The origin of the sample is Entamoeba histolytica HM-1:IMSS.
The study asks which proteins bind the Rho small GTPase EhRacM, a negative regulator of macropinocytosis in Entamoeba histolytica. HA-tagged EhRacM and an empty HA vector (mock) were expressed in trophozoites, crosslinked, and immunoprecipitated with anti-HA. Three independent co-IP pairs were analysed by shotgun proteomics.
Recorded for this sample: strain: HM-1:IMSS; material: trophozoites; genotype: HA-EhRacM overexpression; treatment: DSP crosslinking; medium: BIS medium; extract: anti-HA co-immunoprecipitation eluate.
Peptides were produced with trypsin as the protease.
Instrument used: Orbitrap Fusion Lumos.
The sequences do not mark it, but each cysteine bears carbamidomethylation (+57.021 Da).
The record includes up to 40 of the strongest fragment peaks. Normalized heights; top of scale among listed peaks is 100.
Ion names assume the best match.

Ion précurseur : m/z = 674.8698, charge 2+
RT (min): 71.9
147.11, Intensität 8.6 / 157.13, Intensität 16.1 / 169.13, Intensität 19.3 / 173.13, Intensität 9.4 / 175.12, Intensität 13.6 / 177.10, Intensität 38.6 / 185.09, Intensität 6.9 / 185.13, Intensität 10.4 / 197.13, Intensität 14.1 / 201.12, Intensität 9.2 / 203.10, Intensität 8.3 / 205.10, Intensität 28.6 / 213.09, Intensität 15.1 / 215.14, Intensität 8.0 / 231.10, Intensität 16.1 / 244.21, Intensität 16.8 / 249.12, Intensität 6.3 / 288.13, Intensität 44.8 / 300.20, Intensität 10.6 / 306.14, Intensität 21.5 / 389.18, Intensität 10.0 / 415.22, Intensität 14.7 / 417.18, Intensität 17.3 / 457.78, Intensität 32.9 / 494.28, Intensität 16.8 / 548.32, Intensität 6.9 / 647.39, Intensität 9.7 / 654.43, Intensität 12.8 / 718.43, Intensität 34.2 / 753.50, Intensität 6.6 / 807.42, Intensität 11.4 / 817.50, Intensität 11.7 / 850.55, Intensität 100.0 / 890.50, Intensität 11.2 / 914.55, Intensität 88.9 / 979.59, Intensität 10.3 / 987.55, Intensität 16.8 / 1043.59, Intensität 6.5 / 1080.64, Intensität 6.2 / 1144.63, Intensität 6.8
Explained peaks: 175.12: y1 +R; 548.32: y4 +M[+15.9949]LL; 647.39: y5 +V; 718.43: y6 +A; 817.50: y7 +V; 914.55: y8 +P; 457.78: y8 2+; 1043.59: y9 +E; 1144.63: y10 +T; 205.10: b2 +GF; 306.14: b3 +T; 654.43: y6-CH4SO; 753.50: y7-CH4SO; 850.55: y8-CH4SO; 979.59: y9-CH4SO; 1080.64: y10-CH4SO; 288.13: b3-H2O; 417.18: b4-H2O; 177.10: a2; 169.13: int PV-CO; 197.13: int PV; 203.10: int TE-CO; 213.09: int TE-H2O; 231.10: int TE; 249.12: int FT
Shortlist:
  GFTEPVAVM[+15.9949]LLR - 99%
PTMs: oxidation on M9 | Chemical formula: C61H101N15O17S | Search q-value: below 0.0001 | From protein: 60S ribosomal protein L7, putative (EHI_141990, C4LW44) | Protein positions: 87-98 | Protein's organism: Entamoeba histolytica | Observed mass: 1347.725 Da | Residues whose order the peaks leave open: G1-F2, M9-L11